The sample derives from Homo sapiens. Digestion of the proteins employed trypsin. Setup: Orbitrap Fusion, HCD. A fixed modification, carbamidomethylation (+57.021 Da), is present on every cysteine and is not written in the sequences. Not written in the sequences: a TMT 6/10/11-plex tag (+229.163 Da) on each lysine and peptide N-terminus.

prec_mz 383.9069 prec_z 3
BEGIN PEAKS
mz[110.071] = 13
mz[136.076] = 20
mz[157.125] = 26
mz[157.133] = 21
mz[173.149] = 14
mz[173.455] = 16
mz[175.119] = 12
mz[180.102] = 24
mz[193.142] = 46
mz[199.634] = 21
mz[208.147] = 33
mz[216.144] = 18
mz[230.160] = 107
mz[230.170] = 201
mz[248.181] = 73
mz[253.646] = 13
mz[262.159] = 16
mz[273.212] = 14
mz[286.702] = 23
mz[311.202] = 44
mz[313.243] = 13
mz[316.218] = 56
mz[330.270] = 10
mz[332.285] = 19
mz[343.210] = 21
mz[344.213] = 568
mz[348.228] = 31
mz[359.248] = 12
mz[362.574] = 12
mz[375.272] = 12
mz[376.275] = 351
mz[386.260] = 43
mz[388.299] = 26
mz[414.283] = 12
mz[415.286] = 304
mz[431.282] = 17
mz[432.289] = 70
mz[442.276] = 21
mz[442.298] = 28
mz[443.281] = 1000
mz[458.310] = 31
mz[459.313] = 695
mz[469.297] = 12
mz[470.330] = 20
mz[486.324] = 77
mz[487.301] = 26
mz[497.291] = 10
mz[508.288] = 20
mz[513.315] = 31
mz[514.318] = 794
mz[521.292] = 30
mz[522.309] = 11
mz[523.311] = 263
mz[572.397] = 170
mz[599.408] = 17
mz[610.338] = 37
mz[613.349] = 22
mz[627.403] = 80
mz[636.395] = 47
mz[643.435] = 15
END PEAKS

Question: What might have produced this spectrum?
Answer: {"AAAALM[Oxidation]K": "85%"}

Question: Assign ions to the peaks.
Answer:
230.160	y2-CH4SO^2
230.170	cleaved tag
253.646	y2-NH3^2
262.159	y2^2
273.212	a1
359.248	y1-NH3
362.574	prec-CH4SO^3
376.275	y1
415.286	a3
443.281	b3
459.313	y2-CH4SO
486.324	a4
514.318	b4
523.311	y2
572.397	y3-CH4SO
599.408	a5
627.403	b5
636.395	y3
643.435	y4-CH4SO

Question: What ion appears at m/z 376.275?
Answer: The peak at m/z 376.275 is assigned to y1, which represents the last residue (K), charge 1+.